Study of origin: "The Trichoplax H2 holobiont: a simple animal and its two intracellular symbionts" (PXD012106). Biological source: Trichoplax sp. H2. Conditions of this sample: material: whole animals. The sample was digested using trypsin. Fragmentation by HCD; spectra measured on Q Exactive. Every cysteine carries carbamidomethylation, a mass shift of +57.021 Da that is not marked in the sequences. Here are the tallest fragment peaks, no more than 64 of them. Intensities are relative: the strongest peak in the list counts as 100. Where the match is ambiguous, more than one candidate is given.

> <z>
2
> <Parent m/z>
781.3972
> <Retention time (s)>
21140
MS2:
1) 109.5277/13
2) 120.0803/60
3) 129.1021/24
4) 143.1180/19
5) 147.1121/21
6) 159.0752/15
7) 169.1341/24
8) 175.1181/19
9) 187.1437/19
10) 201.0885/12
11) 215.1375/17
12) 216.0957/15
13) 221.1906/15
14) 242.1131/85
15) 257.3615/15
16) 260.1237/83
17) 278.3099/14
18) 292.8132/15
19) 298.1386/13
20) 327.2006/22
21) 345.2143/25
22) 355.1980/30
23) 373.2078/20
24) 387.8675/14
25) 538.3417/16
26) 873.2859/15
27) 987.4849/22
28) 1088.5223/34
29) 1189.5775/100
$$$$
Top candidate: TGTITTFEEAHNLK [90%]
PTMs: none | Molecular formula: C68H108N18O24 | Error: +0.9 ppm | Source protein: Tr-type G domain-containing protein (TRIADDRAFT_37398, B3RSP1) | Position in protein: 452-465 | Precursor neutral mass: 1560.780 Da
Peak identities:
y1: 147.1121
y8: 987.4849
y9: 1088.5223
y10: 1189.5775
b2: 159.0752
b3: 260.1237
b4: 373.2078
y1-H2O: 129.1021
b3-H2O: 242.1131
b4-H2O: 355.1980
a4: 345.2143
internal-TI-CO: 187.1437
internal-TI: 215.1375
F immonium: 120.0803